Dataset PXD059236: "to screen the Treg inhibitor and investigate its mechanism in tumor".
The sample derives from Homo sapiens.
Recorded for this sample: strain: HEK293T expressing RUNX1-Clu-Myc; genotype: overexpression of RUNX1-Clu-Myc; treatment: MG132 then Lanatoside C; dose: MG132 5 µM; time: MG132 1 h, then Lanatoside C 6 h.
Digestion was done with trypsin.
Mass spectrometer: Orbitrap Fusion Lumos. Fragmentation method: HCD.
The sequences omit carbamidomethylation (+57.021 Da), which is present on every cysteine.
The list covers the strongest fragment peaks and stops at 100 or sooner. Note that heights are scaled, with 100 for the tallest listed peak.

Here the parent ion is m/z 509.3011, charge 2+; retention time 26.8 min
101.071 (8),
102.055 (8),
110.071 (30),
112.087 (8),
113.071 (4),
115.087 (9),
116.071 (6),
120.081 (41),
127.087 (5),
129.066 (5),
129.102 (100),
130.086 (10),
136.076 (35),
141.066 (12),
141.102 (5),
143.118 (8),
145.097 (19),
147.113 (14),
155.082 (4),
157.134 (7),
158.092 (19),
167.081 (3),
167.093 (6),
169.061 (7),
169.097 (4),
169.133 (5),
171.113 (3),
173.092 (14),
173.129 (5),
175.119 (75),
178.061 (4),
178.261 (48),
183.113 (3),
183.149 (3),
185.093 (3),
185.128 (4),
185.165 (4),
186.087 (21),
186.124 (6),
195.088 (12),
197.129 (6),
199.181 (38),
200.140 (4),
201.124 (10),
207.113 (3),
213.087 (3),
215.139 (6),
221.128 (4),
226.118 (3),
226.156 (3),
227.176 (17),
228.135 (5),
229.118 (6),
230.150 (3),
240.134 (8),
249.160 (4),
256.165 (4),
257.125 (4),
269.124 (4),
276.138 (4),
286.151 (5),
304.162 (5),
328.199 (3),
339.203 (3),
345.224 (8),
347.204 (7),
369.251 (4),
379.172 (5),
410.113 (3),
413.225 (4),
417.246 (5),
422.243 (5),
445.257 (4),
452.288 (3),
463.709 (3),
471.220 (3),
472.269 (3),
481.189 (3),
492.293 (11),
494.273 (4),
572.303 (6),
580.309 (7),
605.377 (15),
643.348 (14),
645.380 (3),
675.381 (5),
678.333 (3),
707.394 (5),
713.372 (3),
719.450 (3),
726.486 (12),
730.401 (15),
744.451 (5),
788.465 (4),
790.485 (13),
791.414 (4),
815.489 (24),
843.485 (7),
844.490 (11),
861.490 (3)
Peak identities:
  175.119 y1 +R
  345.224 y3 +GI
  492.293 y4 +F
  605.377 y5 +L
  186.087 b2 +AN
  257.125 b3 +A
  413.225 b4 +R
  730.401 b7 +LFG
  843.485 b8 +I
  422.243 b8++
  328.199 y3-NH3
  744.451 y6-NH3
  815.489 y7-NH3
  169.061 b2-NH3
  713.372 b7-NH3
  158.092 a2
  112.087 imm(R-NH3)
  120.081 imm(F)
Best match: ANARLFGIR
Assignment confidence: very strong, 99%
Elemental formula: C45H76N16O11
Precursor mass error: -0.3 ppm
Intensity explained: 28%
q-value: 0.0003
Measured neutral mass: 1016.588 Da
Order not shown by the fragments: A1-N2